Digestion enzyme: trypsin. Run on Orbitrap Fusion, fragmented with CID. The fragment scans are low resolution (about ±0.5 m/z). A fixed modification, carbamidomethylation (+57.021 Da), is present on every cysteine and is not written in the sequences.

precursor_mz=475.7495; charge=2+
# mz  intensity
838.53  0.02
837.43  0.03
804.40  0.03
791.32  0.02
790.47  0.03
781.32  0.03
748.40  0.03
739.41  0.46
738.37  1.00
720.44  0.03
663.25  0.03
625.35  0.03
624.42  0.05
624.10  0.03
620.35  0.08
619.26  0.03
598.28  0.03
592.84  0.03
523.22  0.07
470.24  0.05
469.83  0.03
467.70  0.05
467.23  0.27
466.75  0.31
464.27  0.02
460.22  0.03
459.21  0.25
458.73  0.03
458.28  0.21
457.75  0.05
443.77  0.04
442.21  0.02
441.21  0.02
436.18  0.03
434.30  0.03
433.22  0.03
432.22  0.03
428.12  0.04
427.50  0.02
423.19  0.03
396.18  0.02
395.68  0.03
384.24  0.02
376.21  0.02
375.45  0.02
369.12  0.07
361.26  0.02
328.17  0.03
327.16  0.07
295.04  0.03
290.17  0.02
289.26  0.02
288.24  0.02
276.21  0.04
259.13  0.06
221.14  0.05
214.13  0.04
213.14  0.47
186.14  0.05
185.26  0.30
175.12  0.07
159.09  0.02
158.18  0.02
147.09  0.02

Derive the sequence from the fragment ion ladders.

The precursor's neutral mass is 949.484 Da, given m/z 475.7495 and charge 2+.

y-ion ladder, read starting at the C-terminus, from H2O plus a proton (19.018):
y1 147.09: +128.07 = K/Q
y ion 436.18: +289.09 = a mass that would fit C(+57.02) + E
y ion 523.22: +87.04 = S
y ion 738.37: +215.15 = a mass that would fit K/Q + S, or N + T
y ion 837.43: +99.06 = V
From: last y ion; to: whole peptide (MH+); difference: 113.06 = L/I

Beginning at a proton (1.007), read the b ions from the N-terminus:
b2 213.14: +212.13 = a mass that would fit D + P, or L/I + V
b3 327.16: +114.02 = N
b ion 804.40: +477.24 = residues not identified by this step
From the final b ion to the full peptide (MH+, water subtracted): 128.08 = K/Q

Between the cleavages of b 327.16 and y 523.22, by the precursor mass: 101.12 = T

Partial sequence: LVNTS<gap 289.09>(K/Q). Any L could be I.

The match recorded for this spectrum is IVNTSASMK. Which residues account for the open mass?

- ASM: calculated 289.110, observed 289.09
Total: 949.490 Da calculated, 949.484 Da from the precursor.

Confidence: 99%
Fragment matches:
- 147.09: y_1
- 185.26: a_2
- 213.14: b_2
- 327.16: b_3
- 436.18: y_4
- 466.75: p-H2O 2+
- 523.22: y_5
- 738.37: y_7
- 739.41: y_7 13C
- 804.40: b_8
- 837.43: y_8
- 838.53: y_8 13C